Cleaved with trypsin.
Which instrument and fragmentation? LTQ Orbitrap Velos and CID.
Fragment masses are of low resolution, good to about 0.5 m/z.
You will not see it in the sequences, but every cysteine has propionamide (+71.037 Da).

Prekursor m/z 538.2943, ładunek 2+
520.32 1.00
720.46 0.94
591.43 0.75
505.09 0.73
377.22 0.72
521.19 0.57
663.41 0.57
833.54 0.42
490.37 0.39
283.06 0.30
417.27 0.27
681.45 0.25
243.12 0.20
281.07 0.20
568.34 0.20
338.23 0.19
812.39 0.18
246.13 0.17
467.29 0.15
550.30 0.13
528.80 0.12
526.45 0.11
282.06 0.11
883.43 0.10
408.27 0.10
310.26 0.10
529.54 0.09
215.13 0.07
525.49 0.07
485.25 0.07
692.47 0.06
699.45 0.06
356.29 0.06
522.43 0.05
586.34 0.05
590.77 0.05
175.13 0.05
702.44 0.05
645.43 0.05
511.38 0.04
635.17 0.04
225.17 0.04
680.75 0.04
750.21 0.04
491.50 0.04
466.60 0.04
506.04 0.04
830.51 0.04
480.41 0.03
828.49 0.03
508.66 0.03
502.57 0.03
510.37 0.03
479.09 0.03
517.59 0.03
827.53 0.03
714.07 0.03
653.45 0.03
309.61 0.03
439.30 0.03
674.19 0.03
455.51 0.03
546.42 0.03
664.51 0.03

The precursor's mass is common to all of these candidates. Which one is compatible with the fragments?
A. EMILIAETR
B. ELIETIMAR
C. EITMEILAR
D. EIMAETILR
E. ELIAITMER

Option B: ELIETIMAR. The b and y ion matches total 3 for A, 14 for B, 6 for C, 6 for D and 6 for E.

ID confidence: 0.99
Fragment annotation:
m/z 175.13: y1
m/z 377.22: y3
m/z 490.37: y4
m/z 591.43: y5
m/z 720.46: y6
m/z 833.54: y7
m/z 417.27: y7++
m/z 243.12: b2
m/z 356.29: b3
m/z 485.25: b4
m/z 586.34: b5
m/z 699.45: b6
m/z 830.51: b7
m/z 702.44: y6-H2O
m/z 408.27: y7-H2O++
m/z 225.17: b2-H2O
m/z 338.23: b3-H2O
m/z 467.29: b4-H2O
m/z 568.34: b5-H2O
m/z 681.45: b6-H2O
m/z 215.13: a2
m/z 246.13: y2 or y4++
m/z 529.54: precursor-H2O++
m/z 491.50: y4 M+1